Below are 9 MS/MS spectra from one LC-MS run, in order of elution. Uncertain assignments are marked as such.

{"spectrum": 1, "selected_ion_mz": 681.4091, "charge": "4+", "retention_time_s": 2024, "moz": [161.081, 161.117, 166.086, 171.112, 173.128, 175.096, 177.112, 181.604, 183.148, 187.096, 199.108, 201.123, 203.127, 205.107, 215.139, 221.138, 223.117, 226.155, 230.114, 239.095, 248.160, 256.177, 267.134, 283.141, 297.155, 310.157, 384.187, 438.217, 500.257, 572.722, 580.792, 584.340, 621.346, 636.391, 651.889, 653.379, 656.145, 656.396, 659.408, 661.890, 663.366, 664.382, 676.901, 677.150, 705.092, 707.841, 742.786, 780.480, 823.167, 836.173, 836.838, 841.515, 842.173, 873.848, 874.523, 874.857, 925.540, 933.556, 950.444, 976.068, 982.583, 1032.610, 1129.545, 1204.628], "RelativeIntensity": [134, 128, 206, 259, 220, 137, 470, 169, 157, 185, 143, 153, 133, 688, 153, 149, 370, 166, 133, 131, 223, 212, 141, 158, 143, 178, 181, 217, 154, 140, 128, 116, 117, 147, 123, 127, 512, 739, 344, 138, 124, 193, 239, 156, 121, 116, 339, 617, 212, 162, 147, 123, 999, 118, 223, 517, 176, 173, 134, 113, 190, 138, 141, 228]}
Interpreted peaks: 248.160 [y2]; 659.408 [y6]; 705.092 [y18+++]; 742.786 [y19+++]; 780.480 [y20+++]; 823.167 [y21+++]; 842.173 [y22+++]; 874.523 [y23+++]; 656.145 [y23++++]; 199.108 [b2]; 384.187 [b4]; 976.068 [b17++]; 1032.610 [b18++]; 171.112 [a2]; 676.901 [precursor-H2O++++]; 677.150 [precursor-NH3++++]; 283.141 [int. PGQ]; 656.396 [y23++++ M+1]; 874.857 [y23+++ M+1]
Shortlist:
  TPGQILIRYQVQRANIVIPKSVTK, probability 90%
Chemical formula: C123H212N36O33
Backbone bonds with an ion: 9 of 23
Measured neutral mass: 2721.607 Da

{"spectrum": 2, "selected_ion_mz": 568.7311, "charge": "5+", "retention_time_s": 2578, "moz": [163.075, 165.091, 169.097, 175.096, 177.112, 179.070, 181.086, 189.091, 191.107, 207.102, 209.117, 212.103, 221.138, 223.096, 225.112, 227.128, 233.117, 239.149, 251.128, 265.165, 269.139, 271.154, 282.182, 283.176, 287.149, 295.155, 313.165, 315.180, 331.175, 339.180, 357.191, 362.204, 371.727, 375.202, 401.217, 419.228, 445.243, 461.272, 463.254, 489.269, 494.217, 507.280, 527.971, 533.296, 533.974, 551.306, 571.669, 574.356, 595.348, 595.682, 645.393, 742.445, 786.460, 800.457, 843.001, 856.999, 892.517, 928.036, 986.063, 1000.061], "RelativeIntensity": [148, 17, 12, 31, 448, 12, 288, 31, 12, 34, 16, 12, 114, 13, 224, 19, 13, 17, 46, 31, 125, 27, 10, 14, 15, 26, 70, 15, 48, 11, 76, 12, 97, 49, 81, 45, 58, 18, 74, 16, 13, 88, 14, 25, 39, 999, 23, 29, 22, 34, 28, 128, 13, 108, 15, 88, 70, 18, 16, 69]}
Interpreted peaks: no ion series assigned
Shortlist: not identified
Measured neutral mass: 2838.619 Da

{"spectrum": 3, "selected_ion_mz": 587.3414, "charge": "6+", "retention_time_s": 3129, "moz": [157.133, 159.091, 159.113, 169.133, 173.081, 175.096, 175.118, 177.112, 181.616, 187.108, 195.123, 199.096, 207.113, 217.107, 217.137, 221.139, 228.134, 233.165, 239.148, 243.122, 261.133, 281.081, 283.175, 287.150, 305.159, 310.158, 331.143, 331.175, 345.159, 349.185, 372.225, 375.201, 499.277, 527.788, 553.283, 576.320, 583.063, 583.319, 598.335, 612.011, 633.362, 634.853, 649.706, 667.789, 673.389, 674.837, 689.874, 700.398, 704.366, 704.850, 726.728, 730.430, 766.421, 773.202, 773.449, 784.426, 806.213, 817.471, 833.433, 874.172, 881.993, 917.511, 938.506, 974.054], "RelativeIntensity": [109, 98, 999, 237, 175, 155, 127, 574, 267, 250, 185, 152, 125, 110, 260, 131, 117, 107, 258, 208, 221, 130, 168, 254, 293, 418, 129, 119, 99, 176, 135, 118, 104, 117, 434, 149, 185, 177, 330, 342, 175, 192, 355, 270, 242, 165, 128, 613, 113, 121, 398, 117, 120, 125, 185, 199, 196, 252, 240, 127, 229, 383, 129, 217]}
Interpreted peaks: 633.362 [y5]; 634.853 [y11++]; 187.108 [b2]; 372.225 [y6-H2O++]; 689.874 [y12-H2O++]; 784.426 [b8-H2O]; 159.113 [a2]
Shortlist:
  SVIMTAKAVGVELNKKLLNLQAGEHLKPEFLK, probability 60%
  something unlisted, probability 40%
Measured neutral mass: 3518.005 Da

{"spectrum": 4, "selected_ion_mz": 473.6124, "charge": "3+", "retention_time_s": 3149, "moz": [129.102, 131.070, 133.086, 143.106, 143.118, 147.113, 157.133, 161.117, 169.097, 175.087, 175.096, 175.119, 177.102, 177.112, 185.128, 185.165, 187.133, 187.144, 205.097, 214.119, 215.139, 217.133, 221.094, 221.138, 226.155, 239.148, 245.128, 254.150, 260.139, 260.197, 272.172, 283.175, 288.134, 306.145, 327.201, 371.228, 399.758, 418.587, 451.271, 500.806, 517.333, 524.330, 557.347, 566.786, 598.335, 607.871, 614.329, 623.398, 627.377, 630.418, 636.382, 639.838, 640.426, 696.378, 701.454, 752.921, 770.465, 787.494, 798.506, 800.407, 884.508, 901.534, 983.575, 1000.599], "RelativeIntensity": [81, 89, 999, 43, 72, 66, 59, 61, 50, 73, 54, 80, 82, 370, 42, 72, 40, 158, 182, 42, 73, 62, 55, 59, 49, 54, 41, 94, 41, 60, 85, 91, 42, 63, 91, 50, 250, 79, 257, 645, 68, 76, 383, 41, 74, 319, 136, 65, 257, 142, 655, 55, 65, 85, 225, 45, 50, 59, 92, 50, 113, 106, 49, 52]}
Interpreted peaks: 175.119 [y1]; 272.172 [y2]; 640.426 [y5]; 787.494 [y6]; 901.534 [y7]; 451.271 [y7++]; 1000.599 [y8]; 500.806 [y8++]; 557.347 [y9++]; 607.871 [y10++]; 636.382 [y11++]; 205.097 [b2]; 306.145 [b3]; 524.330 [y4-NH3]; 623.398 [y5-NH3]; 770.465 [y6-NH3]; 884.508 [y7-NH3]; 983.575 [y8-NH3]; 627.377 [y11-H2O++]; 288.134 [b3-H2O]; 614.329 [b6-H2O]; 177.102 [a2]; 187.144 [int. TL-CO]; 214.119 [int. VN]; 215.139 [int. TL]; 327.201 [int. LVN]; 371.228 [int. GTLV]
Shortlist:
  FGTLVNFVLRPR, probability 99%
Chemical formula: C67H107N19O15
Backbone bonds with an ion: 9 of 11
Measured neutral mass: 1417.815 Da

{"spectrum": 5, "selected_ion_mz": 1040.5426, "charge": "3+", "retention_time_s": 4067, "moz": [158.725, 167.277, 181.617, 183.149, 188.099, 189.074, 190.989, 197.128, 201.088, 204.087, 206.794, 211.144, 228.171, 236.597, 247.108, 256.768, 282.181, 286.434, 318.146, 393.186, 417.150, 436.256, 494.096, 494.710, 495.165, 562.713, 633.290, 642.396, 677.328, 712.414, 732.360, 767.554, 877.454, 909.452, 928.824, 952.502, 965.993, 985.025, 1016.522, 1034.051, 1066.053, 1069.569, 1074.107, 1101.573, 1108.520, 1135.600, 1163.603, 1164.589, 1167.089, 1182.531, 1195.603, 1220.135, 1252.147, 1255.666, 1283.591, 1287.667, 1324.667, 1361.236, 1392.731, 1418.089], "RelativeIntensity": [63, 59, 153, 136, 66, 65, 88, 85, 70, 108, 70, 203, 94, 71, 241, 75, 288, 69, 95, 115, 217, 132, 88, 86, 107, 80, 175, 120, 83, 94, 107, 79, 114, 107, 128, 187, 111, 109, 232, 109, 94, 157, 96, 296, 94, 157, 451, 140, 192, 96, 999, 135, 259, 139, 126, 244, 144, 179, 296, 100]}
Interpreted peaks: 909.452 [y17++]; 965.993 [y18++]; 1016.522 [y19++]; 1066.053 [y20++]; 1101.573 [y21++]; 1167.089 [y22++]; 1195.603 [y23++]; 1252.147 [y24++]; 1287.667 [y25++]; 1392.731 [y27++]; 928.824 [y27+++]; 952.502 [y28+++]; 877.454 [y17-CH4SO++]; 1034.051 [y20-CH4SO++]; 1069.569 [y21-CH4SO++]; 1163.603 [y23-CH4SO++]; 1255.666 [y25-CH4SO++]; 247.108 [b2-H2O]; 318.146 [b3-H2O]; 282.181 [int. APL]
Shortlist:
  YTAPLAIGMAVTLGHLGTIRYTGASM[Oxidation]NPAR, probability 90%
Chemical formula: C137H223N39O40S2
Backbone bonds with an ion: 11 of 29
Measured neutral mass: 3118.606 Da

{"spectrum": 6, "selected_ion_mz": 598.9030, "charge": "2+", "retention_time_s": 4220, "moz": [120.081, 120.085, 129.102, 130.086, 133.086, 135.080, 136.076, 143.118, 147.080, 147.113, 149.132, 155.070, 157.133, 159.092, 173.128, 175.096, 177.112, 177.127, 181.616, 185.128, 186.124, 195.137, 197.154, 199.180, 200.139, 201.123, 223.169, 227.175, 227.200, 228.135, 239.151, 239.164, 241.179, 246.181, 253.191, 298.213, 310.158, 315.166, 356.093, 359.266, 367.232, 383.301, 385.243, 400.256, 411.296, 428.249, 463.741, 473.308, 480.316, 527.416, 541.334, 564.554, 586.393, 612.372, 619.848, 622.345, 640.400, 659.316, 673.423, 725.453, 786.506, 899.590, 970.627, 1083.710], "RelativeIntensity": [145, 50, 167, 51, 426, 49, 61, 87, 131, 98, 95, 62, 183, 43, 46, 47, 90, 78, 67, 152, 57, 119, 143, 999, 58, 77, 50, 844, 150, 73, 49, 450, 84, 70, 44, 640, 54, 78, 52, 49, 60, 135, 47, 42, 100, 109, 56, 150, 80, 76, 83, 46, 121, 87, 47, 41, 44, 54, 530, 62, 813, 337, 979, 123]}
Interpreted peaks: 147.113 [y1]; 246.181 [y2]; 359.266 [y3]; 473.308 [y4]; 586.393 [y5]; 673.423 [y6]; 786.506 [y7]; 899.590 [y8]; 970.627 [y9]; 1083.710 [y10]; 227.175 [b2]; 298.213 [b3]; 411.296 [b4]; 129.102 [y1-H2O]; 130.086 [y1-NH3]; 385.243 [y7-NH3++]; 199.180 [a2]; 383.301 [a4]; 157.133 [int. LA-CO]; 173.128 [int. LS-CO]; 185.128 [int. LA]; 200.139 [int. LN-CO]; 201.123 [int. LS]; 228.135 [int. LN]; 315.166 [int. SLN]; 428.249 [int. LSLN]
Shortlist:
  LLAILSLNIVK, probability 99%
Chemical formula: C57H105N13O14
Backbone bonds with an ion: 10 of 10
Measured neutral mass: 1195.791 Da

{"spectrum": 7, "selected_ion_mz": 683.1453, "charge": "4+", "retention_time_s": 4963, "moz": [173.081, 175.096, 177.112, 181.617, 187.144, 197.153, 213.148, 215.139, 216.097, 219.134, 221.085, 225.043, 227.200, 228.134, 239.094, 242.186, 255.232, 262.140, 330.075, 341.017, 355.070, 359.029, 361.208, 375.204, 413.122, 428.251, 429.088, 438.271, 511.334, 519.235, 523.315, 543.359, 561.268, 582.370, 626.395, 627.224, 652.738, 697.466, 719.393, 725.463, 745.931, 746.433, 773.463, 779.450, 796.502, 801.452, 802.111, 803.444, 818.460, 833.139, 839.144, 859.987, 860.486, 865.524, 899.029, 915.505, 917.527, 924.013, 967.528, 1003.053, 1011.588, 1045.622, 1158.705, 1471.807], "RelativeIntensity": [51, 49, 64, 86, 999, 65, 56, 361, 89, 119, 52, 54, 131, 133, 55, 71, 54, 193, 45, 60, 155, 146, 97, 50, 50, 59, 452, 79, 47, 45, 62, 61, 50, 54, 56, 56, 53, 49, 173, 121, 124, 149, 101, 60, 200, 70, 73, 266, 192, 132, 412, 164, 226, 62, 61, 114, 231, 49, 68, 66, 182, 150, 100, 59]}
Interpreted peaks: 262.140 [y2]; 361.208 [y3]; 719.393 [y7]; 818.460 [y8]; 917.527 [y9]; 1045.622 [y10]; 523.315 [y10++]; 1158.705 [y11]; 745.931 [y14++]; 803.444 [y15++]; 859.987 [y16++]; 924.013 [y17++]; 967.528 [y18++]; 1003.053 [y19++]; 801.452 [y23+++]; 839.144 [y24+++]; 215.139 [b2]; 626.395 [b6]; 725.463 [b7]; 796.502 [b8]; 1011.588 [b10]; 915.505 [y17-NH3++]; 865.524 [b9-H2O]; 187.144 [a2]; 697.466 [a7]; 216.097 [int. SQ]; 242.186 [int. LK]; 375.204 [int. NFL]; 746.433 [y14++ M+1]; 860.486 [y16++ M+1]
Shortlist:
  TLLARAVASQLDANFLKVVSSAIVDK, probability 99%
Chemical formula: C122H209N33O37
Backbone bonds with an ion: 16 of 25
Measured neutral mass: 2728.552 Da

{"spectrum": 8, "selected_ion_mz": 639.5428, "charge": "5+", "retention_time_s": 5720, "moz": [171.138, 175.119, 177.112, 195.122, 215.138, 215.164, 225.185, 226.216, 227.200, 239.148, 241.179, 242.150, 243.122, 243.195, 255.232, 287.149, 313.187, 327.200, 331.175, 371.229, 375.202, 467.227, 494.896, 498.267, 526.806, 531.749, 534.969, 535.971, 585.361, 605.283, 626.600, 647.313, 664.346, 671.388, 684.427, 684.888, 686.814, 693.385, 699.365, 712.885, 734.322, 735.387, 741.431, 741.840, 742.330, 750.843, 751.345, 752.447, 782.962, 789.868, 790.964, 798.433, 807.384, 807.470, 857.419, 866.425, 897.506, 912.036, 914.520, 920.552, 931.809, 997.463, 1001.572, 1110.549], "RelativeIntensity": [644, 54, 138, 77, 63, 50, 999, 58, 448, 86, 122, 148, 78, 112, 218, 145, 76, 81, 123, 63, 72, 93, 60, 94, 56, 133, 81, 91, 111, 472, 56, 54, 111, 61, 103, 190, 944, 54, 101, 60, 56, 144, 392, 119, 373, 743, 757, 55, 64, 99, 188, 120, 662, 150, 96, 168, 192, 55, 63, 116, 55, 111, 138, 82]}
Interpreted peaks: 175.119 [y1]; 467.227 [y8++]; 531.749 [y9++]; 605.283 [y10++]; 686.814 [y11++]; 750.843 [y12++]; 807.384 [y13++]; 699.365 [b6]; 798.433 [b7]; 897.506 [b8]; 684.888 [b12++]; 741.431 [b13++]; 790.964 [b14++]; 741.840 [y12-H2O++]; 742.330 [y12-NH3++]; 215.138 [int. TI]; 242.150 [int. LQ]; 313.187 [int. VNV]; 751.345 [y12++ M+1]
Shortlist:
  LKDEVNVVKTIELVLQYFERSGTNNER, probability 90%
Chemical formula: C140H229N39O46
Backbone bonds with an ion: 12 of 26
Measured neutral mass: 3192.678 Da
Looks chimeric with: KPTGNPLVLMMAWLM[Oxidation]AK (3+, m/z 639.68): 327.200 [b3]; 498.267 [b5]; 664.346 [y5]; 735.387 [y6]; 807.470 [b8]; 866.425 [y7]; 920.552 [b9]; 997.463 [y8]; 1110.549 [y9]

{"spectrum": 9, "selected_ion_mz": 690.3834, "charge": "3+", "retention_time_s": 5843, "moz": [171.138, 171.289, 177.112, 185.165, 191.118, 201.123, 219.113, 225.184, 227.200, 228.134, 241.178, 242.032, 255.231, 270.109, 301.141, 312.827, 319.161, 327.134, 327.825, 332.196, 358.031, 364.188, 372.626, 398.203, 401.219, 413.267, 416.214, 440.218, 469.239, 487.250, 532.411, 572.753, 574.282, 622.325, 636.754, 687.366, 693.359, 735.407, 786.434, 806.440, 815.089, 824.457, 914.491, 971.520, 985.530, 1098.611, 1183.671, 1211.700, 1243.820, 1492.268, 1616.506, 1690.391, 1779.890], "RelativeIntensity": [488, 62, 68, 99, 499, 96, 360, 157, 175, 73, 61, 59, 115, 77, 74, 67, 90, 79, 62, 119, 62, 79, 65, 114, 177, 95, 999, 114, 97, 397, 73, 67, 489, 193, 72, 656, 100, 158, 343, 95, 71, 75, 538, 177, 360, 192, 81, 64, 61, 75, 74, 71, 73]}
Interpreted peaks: 319.161 [y3]; 416.214 [y4]; 487.250 [y5]; 574.282 [y6]; 687.366 [y7]; 786.434 [y8]; 914.491 [y10]; 985.530 [y11]; 1098.611 [y12]; 1211.700 [y13]; 219.113 [b2]; 332.196 [b3]; 971.520 [b8]; 398.203 [y4-H2O]; 469.239 [y5-H2O]; 401.219 [b4-H2O]; 191.118 [a2]; 201.123 [int. IS]; 228.134 [int. GAV]; 270.109 [int. PGD]; 327.134 [int. YY]; 364.188 [int. SIY]; 440.218 [int. IYY]
Shortlist:
  AFISIYYLLAGAVLSAPGDK, probability 99%
Chemical formula: C99H153N21O27
Backbone bonds with an ion: 12 of 19
Measured neutral mass: 2068.128 Da

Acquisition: Derived from Drosophila melanogaster. Sample details: material: ovary; extract: streptavidin-enriched biotinylated peptides. Proteins were digested with trypsin. Instrument and fragmentation method: Orbitrap Eclipse, HCD.